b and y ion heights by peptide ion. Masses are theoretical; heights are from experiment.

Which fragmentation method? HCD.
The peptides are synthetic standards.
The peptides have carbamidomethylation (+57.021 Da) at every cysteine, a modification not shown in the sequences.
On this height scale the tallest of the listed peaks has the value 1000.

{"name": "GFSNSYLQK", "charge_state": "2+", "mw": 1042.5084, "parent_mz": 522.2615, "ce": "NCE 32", "data": [[147.113, 210, "y1"], [205.097, 369, "b2"], [275.171, 223, "y2"], [292.129, 72, "b3"], [388.255, 197, "y3"], [406.172, 19, "b4"], [420.217, 10, "y7^2+"], [493.204, 13, "b5"], [493.751, 15, "y8^2+"], [551.319, 140, "y4"], [638.351, 288, "y5"], [752.394, 249, "y6"], [769.352, 10, "b7"], [839.426, 1000, "y7"]]}

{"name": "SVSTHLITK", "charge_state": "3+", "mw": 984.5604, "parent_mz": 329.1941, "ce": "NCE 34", "data": [[147.113, 789, "y1"], [187.108, 256, "b2"], [248.160, 1000, "y2"], [306.197, 635, "y5^2+"], [356.721, 200, "y6^2+"], [361.245, 416, "y3"], [400.237, 125, "y7^2+"], [474.329, 461, "y4"], [611.388, 296, "y5"], [712.435, 42, "y6"], [799.467, 46, "y7"]]}

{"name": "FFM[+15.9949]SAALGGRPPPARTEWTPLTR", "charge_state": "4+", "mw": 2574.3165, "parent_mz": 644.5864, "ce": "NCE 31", "data": [[175.119, 55, "y1"], [295.144, 111, "b2"], [442.180, 55, "b3"], [597.992, 68, "y16^3+"], [624.813, 13, "b12^2+"], [635.687, 56, "y17^3+"], [659.366, 145, "y18^3+"], [683.045, 166, "y19^3+"], [712.055, 715, "y20^3+"], [761.067, 802, "y21^3+"], [761.412, 1000, "y13^2+"], [767.393, 14, "b21^3+"], [784.370, 16, "b7"], [810.090, 165, "y22^3+"], [896.484, 27, "y16^2+"], [1003.521, 18, "y8"]]}

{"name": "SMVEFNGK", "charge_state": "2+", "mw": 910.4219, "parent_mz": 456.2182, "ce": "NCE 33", "data": [[147.113, 879, "y1"], [204.134, 352, "y2"], [219.080, 624, "b2"], [318.177, 415, "y3"], [465.246, 496, "y4"], [594.288, 836, "y5"], [693.357, 1000, "y6"]]}